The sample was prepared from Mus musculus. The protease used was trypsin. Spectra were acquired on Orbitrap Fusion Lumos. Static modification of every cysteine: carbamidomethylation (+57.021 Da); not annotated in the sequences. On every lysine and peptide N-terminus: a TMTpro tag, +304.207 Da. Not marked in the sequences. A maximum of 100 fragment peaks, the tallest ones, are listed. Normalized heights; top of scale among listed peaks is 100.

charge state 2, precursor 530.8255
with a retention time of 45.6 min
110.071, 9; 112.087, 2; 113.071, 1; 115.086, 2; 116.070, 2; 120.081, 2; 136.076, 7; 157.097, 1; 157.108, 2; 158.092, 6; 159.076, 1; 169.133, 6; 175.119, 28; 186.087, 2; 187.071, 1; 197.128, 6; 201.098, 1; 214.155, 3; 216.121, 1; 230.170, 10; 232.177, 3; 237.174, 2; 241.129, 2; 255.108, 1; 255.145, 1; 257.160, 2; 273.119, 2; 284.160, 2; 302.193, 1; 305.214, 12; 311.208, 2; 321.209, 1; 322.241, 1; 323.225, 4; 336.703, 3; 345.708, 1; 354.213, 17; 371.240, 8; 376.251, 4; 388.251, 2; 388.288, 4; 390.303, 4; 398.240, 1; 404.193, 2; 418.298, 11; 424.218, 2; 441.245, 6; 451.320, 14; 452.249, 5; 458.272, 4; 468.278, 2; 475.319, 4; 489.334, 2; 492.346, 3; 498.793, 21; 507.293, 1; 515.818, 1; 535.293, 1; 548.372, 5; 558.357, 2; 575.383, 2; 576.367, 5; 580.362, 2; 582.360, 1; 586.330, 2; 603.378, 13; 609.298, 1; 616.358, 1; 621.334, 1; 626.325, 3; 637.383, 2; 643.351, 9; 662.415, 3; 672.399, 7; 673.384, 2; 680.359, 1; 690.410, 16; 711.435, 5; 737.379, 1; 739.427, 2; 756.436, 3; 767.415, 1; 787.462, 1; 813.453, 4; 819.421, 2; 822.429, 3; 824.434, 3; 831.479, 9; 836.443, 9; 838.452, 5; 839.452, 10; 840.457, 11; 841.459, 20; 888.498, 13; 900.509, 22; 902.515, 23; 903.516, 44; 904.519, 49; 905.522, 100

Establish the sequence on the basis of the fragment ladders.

Precursor m/z 530.8255 at 2+ works out to 1059.636 Da neutral mass.

Start at 19.018 (water plus a proton) and follow the y series from the C-terminus:
y1 175.119: +156.101 = R
y3 371.240: +196.121 = a gap that could be P + V
y4 458.272: +87.032 = S
y5 586.330: +128.058 = Q
y6 643.351: +57.021 = G
End of the y ladder to MH+: 417.29 = L/I with the terminal +304.21

b series, reading in from the N-terminus, initial value a proton (1.007):
b1 418.298: +417.291 = L/I with the terminal +304.21
b2 475.319: +57.021 = G
b3 603.378: +128.059 = Q
b4 690.410: +87.032 = S
b5 787.462: +97.052 = P
Step from the final b ion to the whole peptide (MH+ - H2O): 255.17 = a gap that could be R + V

Across the two ladders, b 787.462 to the complement of y 175.119: 99.07 = V

The matched peptide is IGQSPVR, calculated mass 1059.636 Da. These steps cannot tell L from I.

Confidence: very strong
Fragment matches: 112.087 R-NH3 immonium, 157.108 y1-H2O+, 158.092 y1-NH3+, 175.119 y1+, 255.108 internal-GQS-H2O, 257.160 y2-NH3+, 273.119 internal-GQS, 284.160 internal-SPV, 305.214 tag ion, 354.213 y3-NH3+, 371.240 y3+, 390.303 a1+, 418.298 b1+, 441.245 y4-NH3+, 458.272 y4+, 475.319 b2+, 575.383 a3+, 586.330 y5+, 603.378 b3+, 626.325 y6-NH3+, 643.351 y6+, 662.415 a4+, 672.399 b4-H2O+, 673.384 b4-NH3+, 690.410 b4+, 787.462 b5+